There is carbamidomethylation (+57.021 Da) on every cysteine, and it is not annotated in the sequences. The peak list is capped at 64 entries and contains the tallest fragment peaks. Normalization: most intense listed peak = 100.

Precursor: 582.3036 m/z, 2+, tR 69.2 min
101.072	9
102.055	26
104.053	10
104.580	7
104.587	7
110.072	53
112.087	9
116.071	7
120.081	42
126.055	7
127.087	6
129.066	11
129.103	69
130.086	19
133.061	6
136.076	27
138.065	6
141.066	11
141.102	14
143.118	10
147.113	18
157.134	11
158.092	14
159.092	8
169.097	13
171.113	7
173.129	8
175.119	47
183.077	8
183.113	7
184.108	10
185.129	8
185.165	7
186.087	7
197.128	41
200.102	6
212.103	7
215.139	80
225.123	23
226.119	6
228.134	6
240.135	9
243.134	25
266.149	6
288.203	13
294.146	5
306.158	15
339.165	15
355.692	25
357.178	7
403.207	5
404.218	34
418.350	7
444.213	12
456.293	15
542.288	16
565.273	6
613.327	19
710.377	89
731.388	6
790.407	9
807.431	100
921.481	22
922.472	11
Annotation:
| m/z | ion |
|---|---|
| 175.119 | y1+ +R |
| 306.158 | y2+ +M |
| 542.288 | y4+ +HV |
| 613.327 | y5+ +A |
| 710.377 | y6+ +P |
| 355.692 | y6++ |
| 807.431 | y7+ +P |
| 404.218 | y7++ |
| 921.481 | y8+ +N |
| 243.134 | b2+ +EL |
| 357.178 | b3+ +N |
| 158.092 | y1-NH3+ |
| 790.407 | y7-NH3+ |
| 225.123 | b2-H2O+ |
| 339.165 | b3-H2O+ |
| 102.055 | a1+ |
| 215.139 | a2+ |
| 141.102 | int(PA-CO) |
| 169.097 | int(PA) |
| 184.108 | int(NP-CO) |
| 212.103 | int(NP) |
| 228.134 | int(LN) |
| 266.149 | int(PPA) |
| 403.207 | int(PPAH) |
| 104.053 | Imm-M |
| 110.072 | Imm-H |
| 112.087 | Imm-R-NH3 |
Putative peptide: ELNPPAHVMR - 0.99
Modified residues: none
Formula: C50H82N16O14S
Calculated mass: 1162.5917 Da
Matched intensity: 60%
Bond coverage: 7 of 9
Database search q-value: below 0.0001
Residues the ladder does not order: E1-L2, H7-V8

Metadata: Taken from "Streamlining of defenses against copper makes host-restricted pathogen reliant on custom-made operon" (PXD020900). The sample under study is from Bordetella bronchiseptica. Recorded for this sample: material: cells; medium: Stainer-Scholte medium. Peptides were generated by digestion with trypsin. The spectra were recorded on Q Exactive.